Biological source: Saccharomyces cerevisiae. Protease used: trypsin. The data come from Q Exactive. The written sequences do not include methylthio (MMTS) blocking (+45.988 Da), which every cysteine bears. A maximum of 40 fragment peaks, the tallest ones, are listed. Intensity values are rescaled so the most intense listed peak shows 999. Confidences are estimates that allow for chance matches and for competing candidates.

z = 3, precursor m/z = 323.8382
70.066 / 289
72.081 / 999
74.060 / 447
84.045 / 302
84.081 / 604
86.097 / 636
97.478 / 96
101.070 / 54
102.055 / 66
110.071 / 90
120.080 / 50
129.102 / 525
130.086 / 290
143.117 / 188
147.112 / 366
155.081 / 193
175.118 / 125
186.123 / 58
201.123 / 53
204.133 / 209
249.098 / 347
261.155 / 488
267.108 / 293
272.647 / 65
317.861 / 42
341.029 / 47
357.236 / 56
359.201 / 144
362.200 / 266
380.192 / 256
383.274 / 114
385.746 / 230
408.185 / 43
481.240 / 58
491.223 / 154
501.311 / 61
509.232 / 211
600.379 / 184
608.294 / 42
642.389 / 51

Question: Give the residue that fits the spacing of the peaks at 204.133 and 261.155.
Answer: gap=57.022; residue=glycine (G); residue mass=57.021

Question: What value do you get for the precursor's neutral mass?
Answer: 968.493 Da, obtained as 3 × (m/z − 1.00728).

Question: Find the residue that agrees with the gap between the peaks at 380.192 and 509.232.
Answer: The two peaks differ by 129.040; this matches glutamate (E), residue mass 129.043.

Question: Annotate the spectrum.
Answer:
imm V	72.08
y1^2+	74.06
imm E-18	84.05
imm K-17	84.08
imm L/I	86.10
a1	102.06
imm H	110.07
y1-18	129.10
y1-17	130.09
y1	147.11
y2-18	186.12
int(VT)	201.12
y2	204.13
b2-18	249.10
y3	261.16
b2	267.11
y4	362.20
b3	380.19
a4	481.24
b4-18	491.22
b4	509.23
b5	608.29

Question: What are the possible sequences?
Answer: EHLEVTGGK
P(correct): 0.99
Alternatives: -

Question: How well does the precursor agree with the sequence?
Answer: Error in ppm: +0.1 (calculated m/z 323.8382).

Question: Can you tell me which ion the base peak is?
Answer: The ion imm V gives the peak at m/z 72.081; it corresponds to the immonium ion of valine.

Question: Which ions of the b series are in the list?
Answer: b2, b3, b4 and b5.